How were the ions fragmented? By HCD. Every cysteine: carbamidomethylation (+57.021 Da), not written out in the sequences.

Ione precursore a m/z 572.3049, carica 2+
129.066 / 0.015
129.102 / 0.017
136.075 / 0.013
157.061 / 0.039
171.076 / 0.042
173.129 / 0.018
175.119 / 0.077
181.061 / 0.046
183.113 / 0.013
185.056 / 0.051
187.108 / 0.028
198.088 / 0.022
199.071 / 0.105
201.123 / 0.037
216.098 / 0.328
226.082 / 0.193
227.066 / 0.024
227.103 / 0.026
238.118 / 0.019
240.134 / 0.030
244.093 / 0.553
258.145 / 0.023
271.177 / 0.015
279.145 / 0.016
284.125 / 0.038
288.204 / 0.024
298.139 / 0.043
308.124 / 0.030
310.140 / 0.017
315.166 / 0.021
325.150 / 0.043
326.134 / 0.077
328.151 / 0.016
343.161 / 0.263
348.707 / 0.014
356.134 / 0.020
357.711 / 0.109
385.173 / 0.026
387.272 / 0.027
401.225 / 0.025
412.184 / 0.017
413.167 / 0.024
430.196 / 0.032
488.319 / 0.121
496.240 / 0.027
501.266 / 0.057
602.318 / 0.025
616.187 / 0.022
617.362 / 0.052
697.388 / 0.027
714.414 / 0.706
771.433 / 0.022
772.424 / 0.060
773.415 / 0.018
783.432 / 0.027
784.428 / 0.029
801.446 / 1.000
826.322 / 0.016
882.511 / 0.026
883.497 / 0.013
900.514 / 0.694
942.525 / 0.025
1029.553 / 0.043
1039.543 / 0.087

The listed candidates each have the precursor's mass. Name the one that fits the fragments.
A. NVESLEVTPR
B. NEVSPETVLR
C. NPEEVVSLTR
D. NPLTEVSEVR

NEVSPETVLR, listed as B. b and y ions with a match: 8 for A, 14 for B, 2 for C and 2 for D.

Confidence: 0.99
Peak annotations:
mz,ion
173.13,int(TV-CO)
175.12,y1+
183.11,int(TV-H2O)
187.11,int(VS)
201.12,int(TV)
216.10,a2+
226.08,b2-H2O+
227.07,b2-NH3+
227.10,int(PE)
244.09,b2+
271.18,y2-NH3+
288.20,y2+
310.14,int(PET-H2O)
315.17,a3+
325.15,b3-H2O+
326.13,b3-NH3+
328.15,int(PET)
343.16,b3+
348.71,y6-H2O++
357.71,y6++
387.27,y3+
401.23,y7++
412.18,b4-H2O+
413.17,b4-NH3+
430.20,b4+
488.32,y4+
617.36,y5+
697.39,y6-NH3+
714.41,y6+
783.43,y7-H2O+
784.43,y7-NH3+
801.45,y7+
882.51,y8-H2O+
900.51,y8+
1029.55,y9+